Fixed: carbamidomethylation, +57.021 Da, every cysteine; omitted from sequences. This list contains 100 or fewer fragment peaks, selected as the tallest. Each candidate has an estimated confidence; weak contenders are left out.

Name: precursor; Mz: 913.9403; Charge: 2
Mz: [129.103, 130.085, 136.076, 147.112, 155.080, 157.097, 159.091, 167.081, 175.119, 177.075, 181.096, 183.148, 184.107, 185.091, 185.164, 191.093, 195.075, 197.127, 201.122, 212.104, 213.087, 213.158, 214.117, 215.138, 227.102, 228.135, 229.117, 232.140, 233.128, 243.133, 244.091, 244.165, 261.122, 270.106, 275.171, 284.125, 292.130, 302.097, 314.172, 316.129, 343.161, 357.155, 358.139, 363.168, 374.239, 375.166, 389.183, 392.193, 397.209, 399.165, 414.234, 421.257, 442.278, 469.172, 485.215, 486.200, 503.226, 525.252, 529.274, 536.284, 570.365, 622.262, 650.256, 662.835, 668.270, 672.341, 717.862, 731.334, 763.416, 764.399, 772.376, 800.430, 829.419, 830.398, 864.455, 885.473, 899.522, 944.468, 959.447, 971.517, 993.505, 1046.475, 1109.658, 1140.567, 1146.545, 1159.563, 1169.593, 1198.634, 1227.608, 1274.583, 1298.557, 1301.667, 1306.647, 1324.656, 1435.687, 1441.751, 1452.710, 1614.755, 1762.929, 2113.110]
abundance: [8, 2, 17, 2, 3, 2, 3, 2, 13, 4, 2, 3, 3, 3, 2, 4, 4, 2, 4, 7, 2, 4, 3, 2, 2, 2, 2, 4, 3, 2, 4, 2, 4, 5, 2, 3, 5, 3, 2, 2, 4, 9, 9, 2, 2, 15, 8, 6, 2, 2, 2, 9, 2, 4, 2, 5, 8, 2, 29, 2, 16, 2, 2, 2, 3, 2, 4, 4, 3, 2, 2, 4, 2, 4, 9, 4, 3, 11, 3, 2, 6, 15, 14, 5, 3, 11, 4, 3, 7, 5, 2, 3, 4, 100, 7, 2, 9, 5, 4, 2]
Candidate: NPYQPSFETGAVDFVR
Conf.: 0.99
Calculated mass: 1825.8635 Da
Error: +1.4 ppm
Backbone bonds with an ion: 11 of 15
Organism: Streptomyces rimosus
Peak identities:
y12 1324.656
immonium Y 136.076
b3 375.166
b9-H2O 1046.475
y1 175.119
y3 421.257
b3-NH3 358.139
y13 1452.710
y8 864.455
b3-H2O 357.155
int PYQ 389.183
b4 503.226
b2 212.104
y13-NH3 1435.687
y11 1227.608
y9 993.505
b12-NH3 1274.583
b4-NH3 486.200
y10 1140.567
int YQ 292.130
y12-H2O 1306.647
int GAVD 343.161
y13-H2O²⁺ 717.862
b2-NH3 195.075
int PY 261.122
int PY-CO 233.128
a2 184.107
int PS 185.091
y7 763.416
y12²⁺ 662.835
b4-H2O 485.215
int PS-H2O 167.081
int PS-CO 157.097
y4 536.284
int GAV 228.135

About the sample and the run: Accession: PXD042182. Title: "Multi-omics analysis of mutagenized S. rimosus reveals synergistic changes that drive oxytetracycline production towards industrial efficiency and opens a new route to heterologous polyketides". The sample material stems from Streptomyces rimosus subsp. rimosus. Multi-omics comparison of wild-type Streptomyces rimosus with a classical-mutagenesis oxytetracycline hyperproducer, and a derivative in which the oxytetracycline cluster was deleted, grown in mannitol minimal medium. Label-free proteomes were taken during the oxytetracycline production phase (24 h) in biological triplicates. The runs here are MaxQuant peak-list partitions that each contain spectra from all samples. Sample conditions: material: cells. The proteins were cleaved with trypsin. MS used: Q Exactive HF. Fragments with a clear isotope pattern were recalculated as singly charged ions.